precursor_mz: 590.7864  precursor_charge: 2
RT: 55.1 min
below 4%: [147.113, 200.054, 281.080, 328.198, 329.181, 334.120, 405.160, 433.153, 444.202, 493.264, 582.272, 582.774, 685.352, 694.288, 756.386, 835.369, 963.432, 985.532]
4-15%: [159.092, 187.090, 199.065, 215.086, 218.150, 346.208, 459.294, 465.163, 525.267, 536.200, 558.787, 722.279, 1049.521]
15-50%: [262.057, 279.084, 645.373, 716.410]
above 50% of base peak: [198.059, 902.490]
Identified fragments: 147.113 [y1]; 159.092 [W immonium]; 215.086 [b2-CH4SO]; 218.150 [y2]; 279.084 [b2]; 328.198 [y3-H2O]; 329.181 [y3-NH3]; 334.120 [M[Oxidation]W internal]; 346.208 [y3]; 405.160 [M[Oxidation]WA internal]; 444.202 [WAW internal]; 459.294 [y4]; 465.163 [b3]; 493.264 [y8-CH4SO++]; 525.267 [y8++]; 536.200 [b4]; 558.787 [p-CH4SO++]; 582.272 [p-NH3++]; 582.774 [p-NH3++ M+1]; 645.373 [y5]; 694.288 [a5]; 716.410 [y6]; 722.279 [b5]; 835.369 [b6]; 902.490 [y7]; 963.432 [b7]; 985.532 [y8-CH4SO]; 1049.521 [y8]
Top candidate: MM[Oxidation]WAWLQAK, probability 0.99
Precursor mass error: +1.1 ppm
Share of listed intensity explained: 76%
Bonds covered: 8 of 8
Protein: Toll-like receptor 2 (TLR2, O60603)
Protein's organism: Homo sapiens
Measured neutral mass: 1179.558 Da

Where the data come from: The sample was taken from Homo sapiens. Proteins were subjected to digestion with trypsin. Tandem mass spectra were obtained by HCD.